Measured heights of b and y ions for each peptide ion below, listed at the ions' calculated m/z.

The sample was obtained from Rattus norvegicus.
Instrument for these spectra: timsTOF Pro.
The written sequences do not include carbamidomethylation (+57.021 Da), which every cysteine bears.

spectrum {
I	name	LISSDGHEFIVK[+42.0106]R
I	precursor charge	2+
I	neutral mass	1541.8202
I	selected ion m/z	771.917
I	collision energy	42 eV
# MZ,RA (%),annotation
227.1754,25.00,b2
314.2074,49.58,b3
345.2245,59.57,y2
401.2395,22.08,b4
444.2929,46.66,y3
516.2664,11.66,b5
557.3770,52.10,y4
704.4454,100.00,y5
710.3468,25.42,b7
833.4880,56.69,y6
839.3893,20.84,b8
970.5469,15.00,y7
986.4578,18.33,b9
1027.5684,31.67,y8
1099.5419,32.91,b10
1142.5953,33.74,y9
1198.6102,33.33,b11
1229.6273,39.16,y10
1316.6593,32.50,y11
1368.7158,21.25,b12
}

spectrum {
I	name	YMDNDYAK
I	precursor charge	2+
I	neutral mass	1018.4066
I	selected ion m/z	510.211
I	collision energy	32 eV
# MZ,RA (%),annotation
381.2133,48.75,y3
410.1380,22.73,b3
496.2402,42.55,y4
610.2831,46.70,y5
639.2079,9.92,b5
725.3101,100.00,y6
856.3505,69.43,y7
}

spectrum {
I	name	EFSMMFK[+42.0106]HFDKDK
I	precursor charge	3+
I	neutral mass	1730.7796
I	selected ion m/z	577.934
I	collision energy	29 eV
# MZ,RA (%),annotation
262.1397,19.90,y2
364.1503,14.86,b3
390.2347,18.04,y3
395.1981,23.61,y6^2
480.2509,48.80,y7^2
505.2617,21.22,y4
553.7851,61.28,y8^2
619.3054,83.54,y9^2
626.2313,8.22,b5
652.3301,29.44,y5
684.8256,77.44,y10^2
728.3416,100.00,y11^2
789.3890,12.20,y6
801.8758,28.39,y12^2
959.4945,10.61,y7
1106.5629,2.92,y8
1237.6034,15.65,y9
}

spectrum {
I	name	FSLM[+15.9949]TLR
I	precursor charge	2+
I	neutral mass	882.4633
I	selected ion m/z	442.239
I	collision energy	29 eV
# MZ,RA (%),annotation
288.2030,100.00,y2
348.1918,43.75,b3
389.2507,29.17,y3
536.2861,95.85,y4
649.3702,77.10,y5
736.4022,73.97,y6
}

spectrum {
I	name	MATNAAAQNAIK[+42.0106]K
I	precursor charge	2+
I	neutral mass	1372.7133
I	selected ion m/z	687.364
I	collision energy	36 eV
# MZ,RA (%),annotation
203.0849,88.77,b2
304.1326,32.64,b3
317.2183,23.47,y2
418.1755,51.03,b4
430.3024,73.49,y3
489.2126,95.90,b5
501.3395,27.54,y4
560.2497,62.26,b6
615.3824,59.18,y5
631.2868,73.49,b7
743.4410,72.46,y6
759.3454,24.49,b8
814.4781,51.03,y7
873.3883,38.77,b9
885.5153,76.51,y8
944.4254,50.00,b10
956.5524,100.00,y9
1070.5953,61.23,y10
1171.6429,42.85,y11
1242.6801,11.22,y12
}

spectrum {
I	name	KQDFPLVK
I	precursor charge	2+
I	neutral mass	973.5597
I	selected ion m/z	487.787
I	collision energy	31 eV
# MZ,RA (%),annotation
246.1812,50.78,y2
257.1608,45.73,b2
359.2653,18.99,y3
372.1878,27.91,b3
456.3181,37.21,y4
519.2562,73.63,b4
603.3865,100.00,y5
616.3090,30.62,b5
718.4134,49.22,y6
729.3930,86.04,b6
828.4614,17.05,b7
846.4720,41.09,y7
}

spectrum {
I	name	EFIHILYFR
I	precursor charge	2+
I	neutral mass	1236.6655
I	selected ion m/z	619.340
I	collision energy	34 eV
# MZ,RA (%),annotation
277.1183,65.53,b2
485.2507,22.97,y3
527.2612,60.16,b4
598.3348,47.97,y4
640.3453,52.05,b5
711.4188,100.00,y5
848.4777,37.16,y6
}

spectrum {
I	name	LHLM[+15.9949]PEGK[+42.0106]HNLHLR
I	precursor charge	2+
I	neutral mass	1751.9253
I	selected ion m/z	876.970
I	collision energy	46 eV
# MZ,RA (%),annotation
251.1503,30.83,b2
288.2030,20.00,y2
364.2343,56.69,b3
425.2619,25.83,y3
511.2697,100.00,b4
538.3460,27.91,y4
652.3889,16.66,y5
737.3651,20.00,b6
789.4478,9.58,y6
794.3865,16.25,b7
959.5533,10.00,y7
964.4921,24.58,b8
1016.5748,18.75,y8
1101.5510,30.42,b9
1145.6174,5.00,y9
1215.5939,15.83,b10
1242.6702,64.99,y10
1328.6780,27.49,b11
1389.7056,19.17,y11
1502.7897,22.50,y12
1578.8209,20.00,b13
}

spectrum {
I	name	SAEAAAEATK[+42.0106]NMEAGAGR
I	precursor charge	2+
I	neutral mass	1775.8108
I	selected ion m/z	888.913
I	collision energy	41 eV
# MZ,RA (%),annotation
232.1404,81.35,y2
288.1190,5.42,b3
303.1775,5.42,y3
359.1561,59.62,b4
360.1990,54.83,y4
430.1932,72.27,b5
431.2361,95.80,y5
501.2303,46.39,b6
560.2787,100.00,y6
630.2729,87.94,b7
691.3192,36.74,y7
701.3101,51.22,b8
802.3577,37.96,b9
805.3621,96.39,y8
972.4633,30.71,b10
975.4677,39.16,y9
1076.5154,31.32,y10
1086.5062,20.48,b11
1147.5525,48.19,y11
1217.5466,6.63,b12
1276.5950,60.25,y12
1346.5892,22.89,b13
1347.6322,24.69,y13
1418.6693,41.58,y14
1474.6478,22.89,b15
1489.7064,7.83,y15
1545.6849,15.66,b16
}